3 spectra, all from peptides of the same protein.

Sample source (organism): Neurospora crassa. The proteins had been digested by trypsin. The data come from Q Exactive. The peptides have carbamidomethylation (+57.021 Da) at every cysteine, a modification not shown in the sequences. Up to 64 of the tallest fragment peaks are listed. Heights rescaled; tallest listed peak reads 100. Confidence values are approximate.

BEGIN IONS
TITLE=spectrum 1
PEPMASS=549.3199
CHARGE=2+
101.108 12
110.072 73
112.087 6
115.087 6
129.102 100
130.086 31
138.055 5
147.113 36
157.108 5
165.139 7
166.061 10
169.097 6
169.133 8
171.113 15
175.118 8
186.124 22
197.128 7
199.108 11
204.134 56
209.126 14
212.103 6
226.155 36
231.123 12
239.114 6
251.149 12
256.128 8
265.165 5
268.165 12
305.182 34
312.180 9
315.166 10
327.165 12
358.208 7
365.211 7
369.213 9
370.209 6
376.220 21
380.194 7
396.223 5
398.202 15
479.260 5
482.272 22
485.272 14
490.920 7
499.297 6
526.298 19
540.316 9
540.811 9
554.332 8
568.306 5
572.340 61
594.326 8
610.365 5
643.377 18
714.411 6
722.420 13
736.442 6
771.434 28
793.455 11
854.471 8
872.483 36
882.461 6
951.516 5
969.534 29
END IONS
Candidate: KPTGAAPVATGK
Match probability: 99%
Peak labels: 147.113 [y1 +K] | 204.134 [y2 +G] | 305.182 [y3 +T] | 376.220 [y4 +A] | 572.340 [y6 +PV] | 643.377 [y7 +A] | 714.411 [y8 +A] | 771.434 [y9 +G] | 872.483 [y10 +T] | 969.534 [y11 +P] | 485.272 [y11++] | 226.155 [b2 +KP] | 526.298 [b6] | 312.180 [b7++ +P] | 722.420 [b8 +V] | 793.455 [b9 +A] | 129.102 [y1-H2O] | 130.086 [y1-NH3] | 186.124 [y2-H2O] | 358.208 [y4-H2O] | 554.332 [y6-H2O] | 854.471 [y10-H2O] | 209.126 [b2-NH3] | 101.108 [a1] | 540.316 [precursor-H2O++] | 540.811 [precursor-NH3++] | 169.097 [AP internal] | 169.133 [PV-CO internal] | 171.113 [VA internal] | 197.128 [PV internal] | 199.108 [PT internal] | 256.128 [PTG internal] | 268.165 [APV internal] | 327.165 [PTGA internal] | 369.213 [PVAT internal] | 398.202 [PTGAA internal]

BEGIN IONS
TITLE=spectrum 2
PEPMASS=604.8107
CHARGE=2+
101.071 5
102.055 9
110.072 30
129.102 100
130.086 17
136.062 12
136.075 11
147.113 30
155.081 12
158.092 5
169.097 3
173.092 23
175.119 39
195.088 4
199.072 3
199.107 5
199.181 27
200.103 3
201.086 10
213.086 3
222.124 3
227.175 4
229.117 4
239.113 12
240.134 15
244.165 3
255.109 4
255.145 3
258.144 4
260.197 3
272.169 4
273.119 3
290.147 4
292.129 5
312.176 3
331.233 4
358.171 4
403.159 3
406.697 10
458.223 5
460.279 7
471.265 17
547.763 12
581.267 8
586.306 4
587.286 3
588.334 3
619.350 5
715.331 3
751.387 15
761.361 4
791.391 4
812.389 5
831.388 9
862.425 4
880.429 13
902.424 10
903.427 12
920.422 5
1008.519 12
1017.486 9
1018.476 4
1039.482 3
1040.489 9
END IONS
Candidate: AEKEYQEALK
Match probability: 99%
Peak labels: 147.113 [y1 +K] | 260.197 [y2 +L] | 331.233 [y3 +A] | 460.279 [y4 +E] | 588.334 [y5 +Q] | 751.387 [y6 +Y] | 880.429 [y7 +E] | 1008.519 [y8 +K] | 201.086 [b2 +AE] | 458.223 [b4 +KE] | 129.102 [y1-H2O] | 130.086 [y1-NH3] | 862.425 [y7-H2O] | 173.092 [a2] | 101.071 [imm Q] | 102.055 [imm E] | 136.075 [imm Y]

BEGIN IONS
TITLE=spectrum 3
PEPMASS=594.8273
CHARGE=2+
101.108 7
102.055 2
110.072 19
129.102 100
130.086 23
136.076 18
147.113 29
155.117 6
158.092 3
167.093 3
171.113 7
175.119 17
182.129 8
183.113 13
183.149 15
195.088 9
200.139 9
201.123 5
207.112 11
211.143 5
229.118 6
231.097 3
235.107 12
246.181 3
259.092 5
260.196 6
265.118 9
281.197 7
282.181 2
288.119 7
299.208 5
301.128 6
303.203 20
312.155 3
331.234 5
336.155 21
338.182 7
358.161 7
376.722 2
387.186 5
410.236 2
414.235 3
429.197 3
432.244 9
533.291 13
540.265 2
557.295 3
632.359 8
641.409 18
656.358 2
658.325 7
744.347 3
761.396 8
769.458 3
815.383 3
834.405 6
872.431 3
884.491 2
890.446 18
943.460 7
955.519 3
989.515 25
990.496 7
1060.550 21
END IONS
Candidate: KAVEEVTEGVK
Match probability: 99%
Peak labels: 147.113 [y1 +K] | 246.181 [y2 +V] | 303.203 [y3 +G] | 432.244 [y4 +E] | 533.291 [y5 +T] | 632.359 [y6 +V] | 761.396 [y7 +E] | 890.446 [y8 +E] | 989.515 [y9 +V] | 1060.550 [y10 +A] | 200.139 [b2 +KA] | 299.208 [b3 +V] | 557.295 [b5 +EE] | 656.358 [b6 +V] | 943.460 [b9 +TEG] | 129.102 [y1-H2O] | 130.086 [y1-NH3] | 414.235 [y4-H2O] | 872.431 [y8-H2O] | 182.129 [b2-H2O] | 183.113 [b2-NH3] | 281.197 [b3-H2O] | 282.181 [b3-NH3] | 410.236 [b4-H2O] | 540.265 [b5-NH3] | 101.108 [a1] | 288.119 [TEG internal] | 358.161 [VEE internal] | 387.186 [VTEG internal] | 429.197 [AVEE internal] | 102.055 [imm E]

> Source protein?
Nuclear segregation protein (NCU05304, Q7S8Z6).

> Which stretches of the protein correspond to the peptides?
AEKEYQEALK (32-41), KPTGAAPVATGK (371-382), KAVEEVTEGVK (460-470).

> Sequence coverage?
Out of 485 residues, 33; that is 7%.